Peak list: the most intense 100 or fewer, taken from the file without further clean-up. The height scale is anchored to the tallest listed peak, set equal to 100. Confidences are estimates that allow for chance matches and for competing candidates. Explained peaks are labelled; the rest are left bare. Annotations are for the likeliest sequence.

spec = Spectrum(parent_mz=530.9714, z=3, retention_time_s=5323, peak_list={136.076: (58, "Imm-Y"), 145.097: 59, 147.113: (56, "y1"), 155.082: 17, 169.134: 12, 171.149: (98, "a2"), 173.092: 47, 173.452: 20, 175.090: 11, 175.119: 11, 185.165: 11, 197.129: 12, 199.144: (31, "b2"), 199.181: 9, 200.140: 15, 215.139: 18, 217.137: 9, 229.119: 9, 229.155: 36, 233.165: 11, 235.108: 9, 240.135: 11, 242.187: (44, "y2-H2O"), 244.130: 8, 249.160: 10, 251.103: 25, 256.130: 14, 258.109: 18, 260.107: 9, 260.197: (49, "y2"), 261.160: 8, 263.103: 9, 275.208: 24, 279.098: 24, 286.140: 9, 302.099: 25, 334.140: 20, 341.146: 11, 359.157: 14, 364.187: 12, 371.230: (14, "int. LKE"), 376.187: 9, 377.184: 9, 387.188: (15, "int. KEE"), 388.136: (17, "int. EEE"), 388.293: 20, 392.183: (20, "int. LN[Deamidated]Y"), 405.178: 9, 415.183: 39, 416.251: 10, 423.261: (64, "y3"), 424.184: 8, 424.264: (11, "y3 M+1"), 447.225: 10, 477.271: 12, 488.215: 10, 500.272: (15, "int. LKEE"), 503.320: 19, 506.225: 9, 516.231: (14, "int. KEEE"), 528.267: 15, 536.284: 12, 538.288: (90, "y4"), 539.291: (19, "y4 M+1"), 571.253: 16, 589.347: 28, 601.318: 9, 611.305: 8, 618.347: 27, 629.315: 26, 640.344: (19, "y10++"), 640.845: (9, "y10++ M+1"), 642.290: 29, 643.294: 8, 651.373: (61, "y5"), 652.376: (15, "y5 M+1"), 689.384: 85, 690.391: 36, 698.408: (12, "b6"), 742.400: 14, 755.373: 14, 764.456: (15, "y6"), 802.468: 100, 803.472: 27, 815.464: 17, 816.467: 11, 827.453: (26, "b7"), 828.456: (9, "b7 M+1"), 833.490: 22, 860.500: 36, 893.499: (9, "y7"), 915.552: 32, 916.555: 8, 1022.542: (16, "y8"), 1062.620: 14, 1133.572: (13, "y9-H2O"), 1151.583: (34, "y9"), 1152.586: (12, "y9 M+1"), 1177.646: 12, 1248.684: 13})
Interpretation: VVLKEEEILN[Deamidated]YLK
Certainty: 0.99
Theoretical neutral mass: 1589.8916 Da
Precursor error: +0.5 ppm
Cleavages seen: 11 of 12
Measured neutral mass: 1589.892 Da
Residues the ladder does not order: none

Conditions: The material is from Fusobacterium nucleatum subsp. nucleatum ATCC 23726. The peptides come from proteins digested with trypsin. The instrument was Orbitrap Fusion, and the fragmentation method was HCD.